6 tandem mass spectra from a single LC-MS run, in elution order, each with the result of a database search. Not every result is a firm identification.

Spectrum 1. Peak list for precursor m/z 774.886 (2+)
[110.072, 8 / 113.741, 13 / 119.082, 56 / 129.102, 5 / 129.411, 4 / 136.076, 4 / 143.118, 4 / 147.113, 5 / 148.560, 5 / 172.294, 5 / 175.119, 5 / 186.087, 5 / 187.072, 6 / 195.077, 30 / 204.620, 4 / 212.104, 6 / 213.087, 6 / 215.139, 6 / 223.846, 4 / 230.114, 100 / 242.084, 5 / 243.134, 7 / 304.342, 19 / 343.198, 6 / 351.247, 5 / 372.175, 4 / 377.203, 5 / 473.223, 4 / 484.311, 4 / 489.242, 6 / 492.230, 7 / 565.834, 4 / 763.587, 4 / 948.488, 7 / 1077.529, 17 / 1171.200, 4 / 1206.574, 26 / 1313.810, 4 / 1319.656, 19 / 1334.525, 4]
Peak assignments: 129.102 = y1-H2O, 147.113 = y1, 212.104 = b2-H2O, 213.087 = b2-NH3, 215.139 = int. IE-CO, 230.114 = b2, 243.134 = int. IE, 343.198 = b3, 372.175 = int. IEE, 377.203 = y3, 473.223 = int. IEET, 492.230 = y4, 948.488 = y8, 1077.529 = y9, 1206.574 = y10, 1319.656 = y11
What it could be: {"TQIEETVE(+14.02)IDTEK": "likely", "TQIEETVEID(+14.02)TEK": "unlikely"}

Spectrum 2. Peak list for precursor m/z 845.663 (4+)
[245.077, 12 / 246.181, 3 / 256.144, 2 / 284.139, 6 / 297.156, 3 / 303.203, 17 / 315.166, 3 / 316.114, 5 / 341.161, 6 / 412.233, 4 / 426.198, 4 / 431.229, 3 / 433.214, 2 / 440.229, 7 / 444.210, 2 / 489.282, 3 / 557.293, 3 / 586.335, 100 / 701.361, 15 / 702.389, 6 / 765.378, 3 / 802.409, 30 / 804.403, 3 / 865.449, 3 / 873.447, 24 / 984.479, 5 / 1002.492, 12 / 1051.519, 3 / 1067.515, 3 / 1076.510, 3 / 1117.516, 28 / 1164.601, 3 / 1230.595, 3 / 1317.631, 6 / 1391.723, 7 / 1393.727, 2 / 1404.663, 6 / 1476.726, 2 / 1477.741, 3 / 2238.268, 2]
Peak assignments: none
What it could be: no confident match

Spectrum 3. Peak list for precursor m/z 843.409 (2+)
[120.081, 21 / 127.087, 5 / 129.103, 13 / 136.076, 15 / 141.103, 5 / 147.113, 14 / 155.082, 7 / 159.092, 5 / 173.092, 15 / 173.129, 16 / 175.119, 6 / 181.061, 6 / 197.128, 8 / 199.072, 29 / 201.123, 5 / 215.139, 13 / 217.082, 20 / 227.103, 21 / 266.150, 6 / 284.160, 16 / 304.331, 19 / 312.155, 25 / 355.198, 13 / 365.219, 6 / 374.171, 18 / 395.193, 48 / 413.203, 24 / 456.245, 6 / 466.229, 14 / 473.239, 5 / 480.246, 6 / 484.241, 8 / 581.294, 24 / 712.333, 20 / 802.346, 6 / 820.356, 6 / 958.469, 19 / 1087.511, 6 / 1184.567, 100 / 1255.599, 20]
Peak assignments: none
What it could be: unknown

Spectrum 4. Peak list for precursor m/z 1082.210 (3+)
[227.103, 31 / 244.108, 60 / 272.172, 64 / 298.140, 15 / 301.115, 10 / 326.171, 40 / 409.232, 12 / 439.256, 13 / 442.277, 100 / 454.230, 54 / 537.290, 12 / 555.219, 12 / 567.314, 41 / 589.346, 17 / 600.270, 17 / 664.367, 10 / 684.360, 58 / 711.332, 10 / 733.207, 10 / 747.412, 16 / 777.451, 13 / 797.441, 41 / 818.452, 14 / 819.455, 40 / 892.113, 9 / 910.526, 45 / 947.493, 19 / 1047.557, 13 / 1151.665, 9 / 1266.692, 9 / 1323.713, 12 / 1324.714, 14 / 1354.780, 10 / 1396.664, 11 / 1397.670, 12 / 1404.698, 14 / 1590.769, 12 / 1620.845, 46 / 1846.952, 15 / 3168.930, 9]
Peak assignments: 227.103 = int. EP, 272.172 = y2, 298.140 = int. EPA, 301.115 = int. GDQ, 326.171 = b3, 409.232 = y3, 439.256 = b4, 454.230 = int. PDLQ, 537.290 = y4, 567.314 = b5, 600.270 = int. PIEME, 664.367 = b6, 684.360 = y5, 777.451 = b7, 797.441 = y6, 910.526 = y7, 1151.665 = y9, 1266.692 = y10, 1323.713 = y11, 1324.714 = y11 M+1, 1396.664 = b12, 1397.670 = b12 M+1, 1620.845 = y14, 1846.952 = y16
What it could be: {"IPDLQPIEMETEPEPAEGDQIIIFQHPR with an M+2 precursor": "confident"}
Bond coverage: 16 of 27

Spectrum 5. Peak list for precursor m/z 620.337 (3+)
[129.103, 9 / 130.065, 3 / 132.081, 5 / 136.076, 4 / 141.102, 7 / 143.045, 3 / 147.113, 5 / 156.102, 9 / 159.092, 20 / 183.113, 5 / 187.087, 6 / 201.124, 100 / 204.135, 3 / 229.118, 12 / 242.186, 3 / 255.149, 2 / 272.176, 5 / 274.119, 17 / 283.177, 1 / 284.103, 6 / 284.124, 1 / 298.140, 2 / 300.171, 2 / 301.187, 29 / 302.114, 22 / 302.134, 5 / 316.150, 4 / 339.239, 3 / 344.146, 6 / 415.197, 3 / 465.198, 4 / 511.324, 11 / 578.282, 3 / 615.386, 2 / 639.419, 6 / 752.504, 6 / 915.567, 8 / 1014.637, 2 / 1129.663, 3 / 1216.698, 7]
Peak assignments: 129.103 = y1-H2O, 136.076 = Y immonium, 147.113 = y1, 159.092 = W immonium, 201.124 = a2, 204.135 = y2, 229.118 = b2, 242.186 = int. LK, 272.176 = int. WL-CO, 274.119 = int. DW-CO, 283.177 = y3-H2O, 284.124 = int. SDV-H2O, 300.171 = int. WL, 301.187 = y3, 302.114 = int. DW, 302.134 = int. SDV, 316.150 = a3, 339.239 = int. LKP, 344.146 = b3, 415.197 = int. IDW, 465.198 = int. SDVY, 511.324 = y5, 639.419 = y6, 752.504 = y7, 915.567 = y8, 1014.637 = y9, 1129.663 = y10, 1216.698 = y11
What it could be: {"DIDWLSDVYLKPLPGK": "likely"}

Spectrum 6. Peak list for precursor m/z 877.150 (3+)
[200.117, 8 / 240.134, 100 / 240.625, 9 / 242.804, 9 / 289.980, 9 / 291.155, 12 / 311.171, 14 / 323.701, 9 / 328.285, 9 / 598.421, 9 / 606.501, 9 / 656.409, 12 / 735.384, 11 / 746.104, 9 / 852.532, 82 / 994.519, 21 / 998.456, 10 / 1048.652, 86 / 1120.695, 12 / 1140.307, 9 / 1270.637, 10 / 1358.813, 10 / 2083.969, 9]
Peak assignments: 240.134 = int. PAA, 311.171 = int. PAAA, 656.409 = y6, 852.532 = y8, 1048.652 = y10, 1358.813 = y14
What it could be: {"EMAILN(+0.98)GIEEAVPAAAPVPVATPVLR": "possible", "EMAILNGIEEAVPAAAPVPVATPVLR with an M+1 precursor": "unlikely"}

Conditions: The protease here was trypsin. The mass spectrometer was Q Exactive.